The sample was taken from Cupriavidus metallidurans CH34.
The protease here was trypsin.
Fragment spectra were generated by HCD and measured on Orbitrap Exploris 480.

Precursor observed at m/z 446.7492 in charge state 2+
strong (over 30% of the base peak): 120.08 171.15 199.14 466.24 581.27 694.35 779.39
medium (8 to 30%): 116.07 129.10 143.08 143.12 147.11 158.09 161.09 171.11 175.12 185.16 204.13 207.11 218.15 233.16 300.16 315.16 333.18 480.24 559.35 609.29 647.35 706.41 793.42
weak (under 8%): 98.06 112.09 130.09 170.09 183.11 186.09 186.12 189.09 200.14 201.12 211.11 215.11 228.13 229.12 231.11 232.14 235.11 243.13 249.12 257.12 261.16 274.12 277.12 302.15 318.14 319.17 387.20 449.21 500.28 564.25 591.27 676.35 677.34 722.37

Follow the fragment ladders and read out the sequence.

Charge 2+ and m/z 446.7492 put the neutral mass of the precursor at 891.484 Da.

In the y series, reading runs from the C-terminus and begins at water plus a proton (19.018):
y1 175.12: +156.10 = R
y2 232.14: +57.02 = G
y3 319.17: +87.03 = S
y4 466.24: +147.07 = F
y5 581.27: +115.03 = D
y6 694.35: +113.08 = L/I
y7 793.42: +99.07 = V
Between the last y ion and the whole peptide (MH+): 99.07 = V

Match = VVIDFSGR, mass (calc.) = 891.481 Da. These steps cannot tell L from I.

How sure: near certain
Assigned peaks: 175.12 y1, 232.14 y2, 319.17 y3, 466.24 y4, 581.27 y5, 694.35 y6, 793.42 y7, 199.14 b2, 158.09 y1-NH3, 215.11 y2-NH3, 302.15 y3-NH3, 449.21 y4-NH3, 564.25 y5-NH3, 171.15 a2, 201.12 int ID-CO, 207.11 int FS-CO, 229.12 int ID, 235.11 int FS, 112.09 imm(R-NH3), 120.08 imm(F)